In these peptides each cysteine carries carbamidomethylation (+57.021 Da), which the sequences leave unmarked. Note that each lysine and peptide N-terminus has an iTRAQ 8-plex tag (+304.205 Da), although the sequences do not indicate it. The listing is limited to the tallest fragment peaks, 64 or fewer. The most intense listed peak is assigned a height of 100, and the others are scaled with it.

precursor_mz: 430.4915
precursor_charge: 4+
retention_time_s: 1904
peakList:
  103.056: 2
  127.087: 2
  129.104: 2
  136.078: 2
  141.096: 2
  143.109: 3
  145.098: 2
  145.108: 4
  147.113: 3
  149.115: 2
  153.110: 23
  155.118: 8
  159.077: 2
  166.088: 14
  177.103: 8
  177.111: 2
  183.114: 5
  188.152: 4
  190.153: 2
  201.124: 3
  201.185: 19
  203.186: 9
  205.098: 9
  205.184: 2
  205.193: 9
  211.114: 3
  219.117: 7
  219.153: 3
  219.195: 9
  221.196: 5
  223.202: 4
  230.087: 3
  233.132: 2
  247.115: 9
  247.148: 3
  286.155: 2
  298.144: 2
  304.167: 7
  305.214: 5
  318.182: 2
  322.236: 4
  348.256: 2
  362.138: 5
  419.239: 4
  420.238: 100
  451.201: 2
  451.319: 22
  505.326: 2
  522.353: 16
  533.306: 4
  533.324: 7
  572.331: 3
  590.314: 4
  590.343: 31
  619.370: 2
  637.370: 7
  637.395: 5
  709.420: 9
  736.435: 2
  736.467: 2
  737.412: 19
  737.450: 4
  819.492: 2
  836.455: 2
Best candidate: DIGFVM[+15.9949]VDAK 99%
Mods: oxidation on M6
Molecular formula: C63[13C]14H127N17[15N]2O22S
Mass error: -9.6 ppm
Bonds covered: 6 of 9
Protein: Calsequestrin (CASQ2, A0ABI7YF94)
Residues: 88-97
Organism: Felis catus
Order not fixed by the main ion series: V5-D8
Peaks accounted for: [(420.238, "b1+"), (590.343, "b3+"), (451.319, "y1+"), (737.412, "b4+"), (522.353, "y2+"), (205.098, "internal-GF"), (709.420, "a4+"), (177.103, "internal-GF-CO"), (304.167, "internal-GFV"), (533.324, "b2+"), (362.138, "internal-M[+15.9949]VD"), (305.214, "tag ion"), (572.331, "b3-H2O+"), (451.201, "internal-GFVM[+15.9949]"), (619.370, "y3-H2O+"), (505.326, "a2+"), (318.182, "internal-IGF")]

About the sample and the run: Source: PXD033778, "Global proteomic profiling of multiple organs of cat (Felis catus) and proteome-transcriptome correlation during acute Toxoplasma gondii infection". The sample was prepared from Felis catus. Sample conditions: time: 7 days post-infection. The peptides come from proteins digested with trypsin. Spectrometer: TripleTOF 5600.